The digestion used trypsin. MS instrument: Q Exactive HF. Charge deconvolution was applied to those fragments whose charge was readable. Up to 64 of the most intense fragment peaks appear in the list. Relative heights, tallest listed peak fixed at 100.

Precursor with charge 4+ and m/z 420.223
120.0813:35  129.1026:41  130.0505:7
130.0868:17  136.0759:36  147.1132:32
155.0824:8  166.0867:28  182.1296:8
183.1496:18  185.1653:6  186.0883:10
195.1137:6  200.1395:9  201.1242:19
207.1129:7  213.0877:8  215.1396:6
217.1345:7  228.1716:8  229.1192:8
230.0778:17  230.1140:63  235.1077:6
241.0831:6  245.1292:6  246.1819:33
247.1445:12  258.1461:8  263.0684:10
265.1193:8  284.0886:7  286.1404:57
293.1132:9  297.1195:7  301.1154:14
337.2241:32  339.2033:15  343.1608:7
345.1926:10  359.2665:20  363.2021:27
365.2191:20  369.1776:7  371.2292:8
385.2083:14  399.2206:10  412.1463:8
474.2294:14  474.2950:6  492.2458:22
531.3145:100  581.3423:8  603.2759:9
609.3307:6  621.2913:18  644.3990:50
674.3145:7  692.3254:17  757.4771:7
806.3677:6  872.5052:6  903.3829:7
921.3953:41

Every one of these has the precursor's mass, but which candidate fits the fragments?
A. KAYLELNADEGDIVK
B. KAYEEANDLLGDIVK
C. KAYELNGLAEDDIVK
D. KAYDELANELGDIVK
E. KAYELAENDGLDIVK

The answer is KAYEEANDLLGDIVK, option B.

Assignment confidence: almost certain, 99%
Identified fragments:
147.1132 y1+
246.1819 y2+
359.2665 y3+
474.2950 y4+
531.3145 y5+
644.3990 y6+
757.4771 y7+
872.5052 y8+
200.1395 b2+
363.2021 b3+
492.2458 b4+
621.2913 b5+
692.3254 b6+
806.3677 b7+
921.3953 b8+
129.1026 y1-H2O+
130.0868 y1-NH3+
228.1716 y2-H2O+
182.1296 b2-H2O+
345.1926 b3-H2O+
603.2759 b5-H2O+
674.3145 b6-H2O+
903.3829 b8-H2O+
186.0883 int. AN
201.1242 int. DL-CO
207.1129 int. AY-CO
229.1192 int. DL
230.0778 int. ND
235.1077 int. AY
265.1193 int. YE-CO
286.1404 int. LGD
293.1132 int. YE
301.1154 int. AND
343.1608 int. NDL
385.2083 int. GDIV
136.0759 imm. Y